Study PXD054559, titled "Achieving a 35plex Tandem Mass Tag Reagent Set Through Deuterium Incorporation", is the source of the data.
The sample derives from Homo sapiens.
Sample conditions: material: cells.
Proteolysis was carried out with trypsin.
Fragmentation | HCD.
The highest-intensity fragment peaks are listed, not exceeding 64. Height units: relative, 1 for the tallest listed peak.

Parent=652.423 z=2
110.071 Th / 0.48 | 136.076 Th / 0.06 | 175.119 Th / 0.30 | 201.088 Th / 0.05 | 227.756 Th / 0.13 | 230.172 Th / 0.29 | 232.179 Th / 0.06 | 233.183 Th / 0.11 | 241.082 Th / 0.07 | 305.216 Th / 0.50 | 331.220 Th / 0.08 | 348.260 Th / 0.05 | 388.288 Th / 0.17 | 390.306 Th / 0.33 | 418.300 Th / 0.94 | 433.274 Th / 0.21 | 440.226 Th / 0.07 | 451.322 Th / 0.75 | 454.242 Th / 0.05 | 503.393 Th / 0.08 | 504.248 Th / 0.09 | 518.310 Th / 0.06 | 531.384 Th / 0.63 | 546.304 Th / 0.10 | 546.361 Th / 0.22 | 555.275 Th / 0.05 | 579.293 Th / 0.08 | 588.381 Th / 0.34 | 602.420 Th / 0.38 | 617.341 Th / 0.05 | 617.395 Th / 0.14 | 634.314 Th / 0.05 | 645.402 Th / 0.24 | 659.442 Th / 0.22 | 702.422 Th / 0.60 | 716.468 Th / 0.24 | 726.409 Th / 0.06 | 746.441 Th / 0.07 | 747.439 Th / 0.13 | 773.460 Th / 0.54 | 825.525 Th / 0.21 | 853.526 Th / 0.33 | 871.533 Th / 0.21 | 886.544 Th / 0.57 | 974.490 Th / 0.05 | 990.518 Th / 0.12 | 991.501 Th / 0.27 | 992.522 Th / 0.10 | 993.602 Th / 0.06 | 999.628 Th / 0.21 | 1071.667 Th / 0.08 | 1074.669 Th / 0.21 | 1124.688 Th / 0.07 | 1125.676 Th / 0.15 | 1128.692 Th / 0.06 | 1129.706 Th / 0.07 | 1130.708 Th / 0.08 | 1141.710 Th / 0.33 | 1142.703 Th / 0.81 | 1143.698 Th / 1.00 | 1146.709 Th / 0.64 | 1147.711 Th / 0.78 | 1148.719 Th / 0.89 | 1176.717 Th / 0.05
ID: [TMTpro]-LLAGGHK[TMTpro] (0.65); else [TMTpro]-LIAGGHK[TMTpro] (0.35)
I/L variants: identical fragment masses.
Peaks accounted for (first sequence):
451.322	y1
588.381	y2
645.402	y3
702.422	y4
773.460	y5
886.544	y6
418.300	b1
531.384	b2
602.420	b3
659.442	b4
716.468	b5
853.526	b6
390.306	a1
503.393	a2
825.525	a6
110.071	imm. H
305.216	cleaved tag